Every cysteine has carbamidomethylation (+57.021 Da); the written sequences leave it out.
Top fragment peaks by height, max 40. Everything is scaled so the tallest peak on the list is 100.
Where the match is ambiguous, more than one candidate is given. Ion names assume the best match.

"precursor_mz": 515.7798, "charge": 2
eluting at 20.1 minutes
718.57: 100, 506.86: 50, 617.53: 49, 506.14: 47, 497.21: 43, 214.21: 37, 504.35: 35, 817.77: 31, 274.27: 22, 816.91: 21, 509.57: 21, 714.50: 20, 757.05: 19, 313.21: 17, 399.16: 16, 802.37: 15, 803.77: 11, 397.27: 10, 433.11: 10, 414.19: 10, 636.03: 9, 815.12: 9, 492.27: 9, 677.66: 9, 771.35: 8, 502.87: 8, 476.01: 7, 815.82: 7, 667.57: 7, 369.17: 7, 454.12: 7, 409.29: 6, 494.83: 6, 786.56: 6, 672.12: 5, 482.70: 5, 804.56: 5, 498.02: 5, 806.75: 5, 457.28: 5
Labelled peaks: y2 +VR (274.27); y4 +DD (504.35); y5 +I (617.53); y6 +T (718.57); y7 +V (817.77); y7^2+ (409.29); b2 +VN (214.21); b3 +V (313.21); b4 +T (414.19); b4-NH3 (397.27); precursor-H2O^2+ (506.86)
Ranking:
* VNVTIDDVR	99%
Explained intensity: 51% | Bonds covered: 5 of 8 | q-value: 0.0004 | From protein: NADH-quinone oxidoreductase subunit NuoF (FXB42_01830, A0A5D0WX77) | Location: 64-72 | Species: Acetobacterium wieringae | Precursor neutral mass: 1029.545 Da | Cleavage: one end was not made by the enzyme | Order taken from the database: V1-N2, V8-R9

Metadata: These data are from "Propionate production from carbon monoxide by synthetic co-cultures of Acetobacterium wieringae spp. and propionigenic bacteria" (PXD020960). Species in the dataset: Acetobacterium wieringae and Anaerotignum neopropionicum DSM 3847. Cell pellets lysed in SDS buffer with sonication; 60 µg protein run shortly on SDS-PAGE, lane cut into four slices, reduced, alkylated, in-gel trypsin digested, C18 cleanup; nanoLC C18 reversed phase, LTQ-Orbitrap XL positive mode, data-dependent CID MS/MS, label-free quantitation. Recorded for this sample: strain: Acetobacterium wieringae strain JM + Anaerotignum neopropionicum DSM 3847; material: cell pellet; treatment: carbon monoxide with 20 mM acetate; medium: basal medium with 1 mM formate, 0.1 g/L yeast extract, 20 mM acetate, CO/N2/CO2 (50:30:20) headspace; time: day 4; extract: SDS lysate, in-gel trypsin digest; fraction: gel slice 2. Enzyme: trypsin. How were the ions fragmented? By CID. Fragment masses are of low resolution, good to about 0.5 m/z.